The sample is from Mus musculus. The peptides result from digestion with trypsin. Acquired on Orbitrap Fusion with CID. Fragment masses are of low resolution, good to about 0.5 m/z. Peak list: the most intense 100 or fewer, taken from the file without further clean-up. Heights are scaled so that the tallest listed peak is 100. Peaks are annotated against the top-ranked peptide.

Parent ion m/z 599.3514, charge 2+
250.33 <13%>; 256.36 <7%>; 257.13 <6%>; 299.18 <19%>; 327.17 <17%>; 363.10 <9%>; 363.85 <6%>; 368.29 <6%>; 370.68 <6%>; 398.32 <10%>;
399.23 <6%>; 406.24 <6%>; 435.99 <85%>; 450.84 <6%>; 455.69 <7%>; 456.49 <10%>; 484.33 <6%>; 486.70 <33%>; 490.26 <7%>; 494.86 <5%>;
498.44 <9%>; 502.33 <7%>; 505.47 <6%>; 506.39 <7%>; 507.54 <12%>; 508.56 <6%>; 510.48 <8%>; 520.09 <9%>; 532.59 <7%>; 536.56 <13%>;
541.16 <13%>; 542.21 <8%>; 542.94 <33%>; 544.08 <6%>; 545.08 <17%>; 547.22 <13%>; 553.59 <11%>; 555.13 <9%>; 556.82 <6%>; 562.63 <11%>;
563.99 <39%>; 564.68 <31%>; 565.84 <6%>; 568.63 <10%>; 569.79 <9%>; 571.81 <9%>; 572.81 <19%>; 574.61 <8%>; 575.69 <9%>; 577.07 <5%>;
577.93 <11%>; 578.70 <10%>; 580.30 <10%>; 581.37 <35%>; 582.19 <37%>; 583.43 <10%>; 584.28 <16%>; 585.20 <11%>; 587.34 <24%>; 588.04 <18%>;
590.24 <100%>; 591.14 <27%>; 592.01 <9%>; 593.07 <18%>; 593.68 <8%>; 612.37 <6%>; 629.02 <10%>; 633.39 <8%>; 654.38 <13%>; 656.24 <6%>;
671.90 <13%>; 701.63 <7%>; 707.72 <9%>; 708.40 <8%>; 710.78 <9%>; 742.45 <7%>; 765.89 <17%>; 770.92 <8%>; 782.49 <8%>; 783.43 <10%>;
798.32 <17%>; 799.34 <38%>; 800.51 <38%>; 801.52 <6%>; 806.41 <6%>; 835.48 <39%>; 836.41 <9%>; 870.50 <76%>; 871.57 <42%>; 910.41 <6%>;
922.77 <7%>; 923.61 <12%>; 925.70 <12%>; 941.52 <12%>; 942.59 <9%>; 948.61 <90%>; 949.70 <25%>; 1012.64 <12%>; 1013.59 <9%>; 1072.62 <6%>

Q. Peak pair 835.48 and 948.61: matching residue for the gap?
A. That is a gap of 113.13, so it matches leucine or isoleucine (L/I) (residue mass 113.08).

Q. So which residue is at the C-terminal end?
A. It is arginine (R).

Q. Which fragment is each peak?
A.
- 590.24: precursor-H2O 2+
- 948.61: y8
- 835.48: y7
- 542.94: y9 2+
- 949.70: y8 isotope
- 654.38: y6-H2O
- 250.33: b2
- 363.10: b3
- 836.41: y7 isotope
- 742.45: b6
- 256.36: y2

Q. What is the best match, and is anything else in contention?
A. IK[Label:13C(6)15N(2)]LYSESLAR[Label:13C(6)15N(4)]
Chance of being right: 0.99

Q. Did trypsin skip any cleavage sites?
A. Count: 0.

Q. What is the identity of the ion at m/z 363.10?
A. m/z 363.10 is labelled b3, which refers to the first 3 residues (IKL), charge 1+.

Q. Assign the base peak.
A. m/z 590.24 is precursor-H2O 2+: the whole peptide after loss of water.